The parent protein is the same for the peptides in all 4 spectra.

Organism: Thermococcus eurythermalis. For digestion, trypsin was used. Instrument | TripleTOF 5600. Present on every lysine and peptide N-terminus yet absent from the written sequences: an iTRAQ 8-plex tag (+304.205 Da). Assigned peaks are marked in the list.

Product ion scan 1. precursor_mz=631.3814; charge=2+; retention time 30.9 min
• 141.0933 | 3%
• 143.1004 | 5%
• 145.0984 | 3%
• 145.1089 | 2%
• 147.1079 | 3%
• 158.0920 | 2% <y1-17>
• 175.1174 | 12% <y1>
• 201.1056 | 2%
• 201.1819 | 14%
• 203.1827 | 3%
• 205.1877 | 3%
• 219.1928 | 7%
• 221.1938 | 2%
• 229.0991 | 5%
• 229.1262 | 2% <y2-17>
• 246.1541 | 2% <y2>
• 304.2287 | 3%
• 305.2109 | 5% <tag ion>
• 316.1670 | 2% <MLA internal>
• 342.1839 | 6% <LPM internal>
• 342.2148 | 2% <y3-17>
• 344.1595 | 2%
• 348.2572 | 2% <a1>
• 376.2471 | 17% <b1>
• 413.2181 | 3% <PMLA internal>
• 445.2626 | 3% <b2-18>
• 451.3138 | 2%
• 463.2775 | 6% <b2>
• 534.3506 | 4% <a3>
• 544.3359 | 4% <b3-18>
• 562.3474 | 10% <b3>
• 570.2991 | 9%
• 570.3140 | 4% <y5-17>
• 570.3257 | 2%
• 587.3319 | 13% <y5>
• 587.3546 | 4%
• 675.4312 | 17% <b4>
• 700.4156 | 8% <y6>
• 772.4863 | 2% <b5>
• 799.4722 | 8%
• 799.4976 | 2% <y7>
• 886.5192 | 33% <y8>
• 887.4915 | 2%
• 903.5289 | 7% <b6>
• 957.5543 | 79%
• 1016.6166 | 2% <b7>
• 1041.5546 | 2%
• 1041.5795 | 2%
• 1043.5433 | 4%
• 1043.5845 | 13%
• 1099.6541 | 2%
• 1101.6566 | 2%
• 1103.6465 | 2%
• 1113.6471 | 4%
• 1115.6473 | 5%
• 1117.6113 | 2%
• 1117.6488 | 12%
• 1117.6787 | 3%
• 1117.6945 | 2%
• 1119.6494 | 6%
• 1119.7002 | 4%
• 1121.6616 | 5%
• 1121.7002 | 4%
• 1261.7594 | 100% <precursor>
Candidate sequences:
  ASVLPMLAR - 99%

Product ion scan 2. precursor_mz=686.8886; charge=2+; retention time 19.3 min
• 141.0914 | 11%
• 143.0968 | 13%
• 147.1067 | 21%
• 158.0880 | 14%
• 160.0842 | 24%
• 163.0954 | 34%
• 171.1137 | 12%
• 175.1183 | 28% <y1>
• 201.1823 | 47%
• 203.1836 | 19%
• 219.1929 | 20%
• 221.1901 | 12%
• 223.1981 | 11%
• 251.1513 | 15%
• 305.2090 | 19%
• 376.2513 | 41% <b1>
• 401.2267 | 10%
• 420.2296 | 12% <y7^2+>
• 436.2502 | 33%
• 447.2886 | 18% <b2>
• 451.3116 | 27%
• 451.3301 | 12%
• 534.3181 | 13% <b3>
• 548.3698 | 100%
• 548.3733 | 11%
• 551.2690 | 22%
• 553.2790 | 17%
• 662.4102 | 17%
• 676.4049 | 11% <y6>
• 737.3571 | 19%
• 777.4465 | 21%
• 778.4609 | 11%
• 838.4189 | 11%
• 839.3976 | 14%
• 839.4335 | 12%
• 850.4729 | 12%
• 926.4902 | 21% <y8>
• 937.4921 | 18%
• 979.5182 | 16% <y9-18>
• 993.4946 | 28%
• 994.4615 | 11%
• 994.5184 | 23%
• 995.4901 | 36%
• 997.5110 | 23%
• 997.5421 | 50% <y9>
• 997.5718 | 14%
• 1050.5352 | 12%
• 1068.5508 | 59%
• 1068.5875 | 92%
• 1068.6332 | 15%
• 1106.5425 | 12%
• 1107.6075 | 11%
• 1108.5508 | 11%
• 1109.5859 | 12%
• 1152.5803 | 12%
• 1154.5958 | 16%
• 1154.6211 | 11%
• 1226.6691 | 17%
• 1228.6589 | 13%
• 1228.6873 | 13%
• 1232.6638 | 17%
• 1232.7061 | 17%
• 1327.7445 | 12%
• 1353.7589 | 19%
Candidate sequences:
  AASYSITISR - 99%

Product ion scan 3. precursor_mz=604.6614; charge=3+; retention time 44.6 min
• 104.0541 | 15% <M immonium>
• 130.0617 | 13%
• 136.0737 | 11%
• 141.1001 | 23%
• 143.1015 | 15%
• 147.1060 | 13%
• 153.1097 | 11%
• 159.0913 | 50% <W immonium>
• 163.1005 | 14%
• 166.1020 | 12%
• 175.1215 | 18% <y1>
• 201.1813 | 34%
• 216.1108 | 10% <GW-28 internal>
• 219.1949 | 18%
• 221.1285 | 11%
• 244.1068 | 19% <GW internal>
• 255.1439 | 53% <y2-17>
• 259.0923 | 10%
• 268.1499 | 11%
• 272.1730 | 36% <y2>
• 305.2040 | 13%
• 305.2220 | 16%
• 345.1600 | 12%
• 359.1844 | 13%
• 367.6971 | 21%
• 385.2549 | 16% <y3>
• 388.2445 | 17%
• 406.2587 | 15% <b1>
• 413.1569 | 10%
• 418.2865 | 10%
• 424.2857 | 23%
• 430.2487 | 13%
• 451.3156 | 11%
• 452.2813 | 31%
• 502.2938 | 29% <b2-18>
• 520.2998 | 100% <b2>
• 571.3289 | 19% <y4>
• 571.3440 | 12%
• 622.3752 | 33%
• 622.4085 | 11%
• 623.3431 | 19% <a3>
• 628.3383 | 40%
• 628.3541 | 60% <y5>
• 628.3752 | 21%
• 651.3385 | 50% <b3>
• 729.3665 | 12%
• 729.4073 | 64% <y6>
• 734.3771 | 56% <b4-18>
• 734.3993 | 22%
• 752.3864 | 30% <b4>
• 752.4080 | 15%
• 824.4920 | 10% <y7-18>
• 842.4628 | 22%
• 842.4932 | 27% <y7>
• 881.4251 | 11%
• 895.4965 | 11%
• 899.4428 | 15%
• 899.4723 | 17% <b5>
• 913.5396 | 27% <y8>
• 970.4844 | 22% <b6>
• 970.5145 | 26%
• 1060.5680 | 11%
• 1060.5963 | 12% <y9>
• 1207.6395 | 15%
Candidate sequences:
  TNMTFALTGWLPR - 99%

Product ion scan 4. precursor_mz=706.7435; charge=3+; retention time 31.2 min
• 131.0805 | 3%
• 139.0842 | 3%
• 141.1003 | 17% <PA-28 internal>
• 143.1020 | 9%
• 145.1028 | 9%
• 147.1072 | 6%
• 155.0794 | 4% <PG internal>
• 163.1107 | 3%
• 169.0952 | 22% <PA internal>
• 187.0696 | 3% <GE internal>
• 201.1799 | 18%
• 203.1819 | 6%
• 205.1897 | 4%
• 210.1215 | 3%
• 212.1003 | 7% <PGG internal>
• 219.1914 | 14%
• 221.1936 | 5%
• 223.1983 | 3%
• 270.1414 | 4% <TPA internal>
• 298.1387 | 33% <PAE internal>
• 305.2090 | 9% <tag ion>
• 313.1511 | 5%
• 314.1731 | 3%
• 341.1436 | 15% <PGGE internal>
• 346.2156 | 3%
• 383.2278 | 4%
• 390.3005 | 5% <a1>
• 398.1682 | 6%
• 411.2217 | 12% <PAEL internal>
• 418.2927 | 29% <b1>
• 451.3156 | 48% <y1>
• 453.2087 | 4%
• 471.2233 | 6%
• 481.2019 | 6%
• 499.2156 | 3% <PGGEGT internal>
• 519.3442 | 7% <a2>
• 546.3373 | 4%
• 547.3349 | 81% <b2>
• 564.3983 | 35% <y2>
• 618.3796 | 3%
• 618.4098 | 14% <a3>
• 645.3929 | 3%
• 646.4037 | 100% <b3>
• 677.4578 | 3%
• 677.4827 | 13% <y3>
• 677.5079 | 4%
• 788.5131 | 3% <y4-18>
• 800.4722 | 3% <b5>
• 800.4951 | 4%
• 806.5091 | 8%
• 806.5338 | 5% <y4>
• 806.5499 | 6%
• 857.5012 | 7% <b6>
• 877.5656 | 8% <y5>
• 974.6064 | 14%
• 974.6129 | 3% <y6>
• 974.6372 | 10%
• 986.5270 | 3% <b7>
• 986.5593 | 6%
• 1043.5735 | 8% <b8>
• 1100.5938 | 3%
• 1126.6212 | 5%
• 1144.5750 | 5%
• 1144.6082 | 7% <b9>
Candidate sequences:
  IEVPGGEGTPAELLK - 99%

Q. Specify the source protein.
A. A-type ATP synthase subunit I (TEU_03105, A0A097QSF4).

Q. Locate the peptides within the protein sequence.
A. AASYSITISR (54-63), IEVPGGEGTPAELLK (223-237), ASVLPMLAR (282-290), TNMTFALTGWLPR (291-303).

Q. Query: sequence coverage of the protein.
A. Out of 669 residues, 47; that is 7%.